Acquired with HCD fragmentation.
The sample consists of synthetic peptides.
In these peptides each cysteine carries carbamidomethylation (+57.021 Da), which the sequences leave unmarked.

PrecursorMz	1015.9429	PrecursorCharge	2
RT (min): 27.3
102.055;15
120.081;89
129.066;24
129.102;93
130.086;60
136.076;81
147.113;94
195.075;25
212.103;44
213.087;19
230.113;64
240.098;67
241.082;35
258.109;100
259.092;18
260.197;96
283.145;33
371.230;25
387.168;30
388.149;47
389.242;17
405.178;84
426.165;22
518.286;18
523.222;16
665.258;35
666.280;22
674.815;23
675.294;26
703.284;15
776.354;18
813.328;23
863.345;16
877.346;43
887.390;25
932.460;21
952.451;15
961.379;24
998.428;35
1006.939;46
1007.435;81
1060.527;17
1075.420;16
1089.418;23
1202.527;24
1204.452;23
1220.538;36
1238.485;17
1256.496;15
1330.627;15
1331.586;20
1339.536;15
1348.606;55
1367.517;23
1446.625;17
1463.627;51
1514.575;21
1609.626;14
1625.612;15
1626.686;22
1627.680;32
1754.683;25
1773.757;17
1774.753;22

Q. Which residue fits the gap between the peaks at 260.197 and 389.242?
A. Taking the difference yields 129.045, in agreement with glutamate (E), residue mass 129.043.

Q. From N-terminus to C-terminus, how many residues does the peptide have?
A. Length: 15 residues.

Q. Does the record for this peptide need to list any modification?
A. None to report.

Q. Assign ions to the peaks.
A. 147.113 y(1)+, 260.197 y(2)+, 389.242 y(3)+, 518.286 y(4)+, 776.354 y(6)+, 932.460 y(7)+, 1060.527 y(8)+, 1220.538 y(9)+, 1348.606 y(10)+, 674.815 y(10)++, 1463.627 y(11)+, 1626.686 y(12)+, 1773.757 y(13)+, 887.390 y(13)++, 258.109 b(2)+, 405.178 b(3)+, 129.102 y(1)-H2O+, 130.086 y(1)-NH3+, 371.230 y(3)-H2O+, 1202.527 y(9)-H2O+, 1330.627 y(10)-H2O+, 1331.586 y(10)-NH3+, 1446.625 y(11)-NH3+, 240.098 b(2)-H2O+, 241.082 b(2)-NH3+, 387.168 b(3)-H2O+, 388.149 b(3)-NH3+, 665.258 b(5)-H2O+, 1238.485 b(9)-NH3+, 1367.517 b(10)-NH3+, 1625.612 b(12)-NH3+, 813.328 b(12)-NH3++, 1754.683 b(13)-NH3+, 877.346 b(13)-H2O++, 230.113 a(2)+, 1006.939 parent-H2O++, 1007.435 parent-NH3++, 259.092 int. EE, 426.165 int. FYD, 102.055 immonium E, 120.081 immonium F, 136.076 immonium Y, 1627.680 y(12)+ 13C, 1774.753 y(13)+ 13C

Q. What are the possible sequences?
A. QEFYDQCQREEEELK (99%)

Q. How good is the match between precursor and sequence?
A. +1.2 ppm, based on a calculated m/z of 1015.9416.

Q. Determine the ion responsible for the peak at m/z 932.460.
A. The ion y(7)+ gives the peak at m/z 932.460; it corresponds to the last 7 residues (REEEELK), charge 1+.

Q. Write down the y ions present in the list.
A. y1, y2, y3, y4, y6, y7, y8, y9, y10, y11, y12 and y13.

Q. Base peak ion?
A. At m/z 258.109: b(2)+, corresponding to the first 2 residues (QE), charge 1+.